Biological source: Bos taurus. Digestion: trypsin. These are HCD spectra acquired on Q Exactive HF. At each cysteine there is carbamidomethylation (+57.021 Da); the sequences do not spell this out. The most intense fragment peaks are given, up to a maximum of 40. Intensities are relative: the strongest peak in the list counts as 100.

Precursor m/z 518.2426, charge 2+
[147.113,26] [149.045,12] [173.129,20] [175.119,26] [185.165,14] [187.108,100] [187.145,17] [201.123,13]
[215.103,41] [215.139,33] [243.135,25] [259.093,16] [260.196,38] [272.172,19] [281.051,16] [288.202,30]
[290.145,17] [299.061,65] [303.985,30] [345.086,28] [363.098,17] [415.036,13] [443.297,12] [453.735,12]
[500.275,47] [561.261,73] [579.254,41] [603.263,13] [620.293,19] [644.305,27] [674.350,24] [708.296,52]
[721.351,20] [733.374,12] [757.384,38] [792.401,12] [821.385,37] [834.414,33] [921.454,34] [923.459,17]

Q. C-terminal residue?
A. Arginine, written R.

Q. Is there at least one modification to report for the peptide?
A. Yes, it bears oxidation on M6.

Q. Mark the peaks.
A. 175.119: y1 +R, 579.254: y4 +QM(ox)E, 708.296: y5 +E, 821.385: y6 +L, 215.103: b2 +DV, 644.305: y5-CH4SO, 757.384: y6-CH4SO, 187.108: a2

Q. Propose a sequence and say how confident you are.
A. DVLEQM(ox)ER
Confidence: almost certain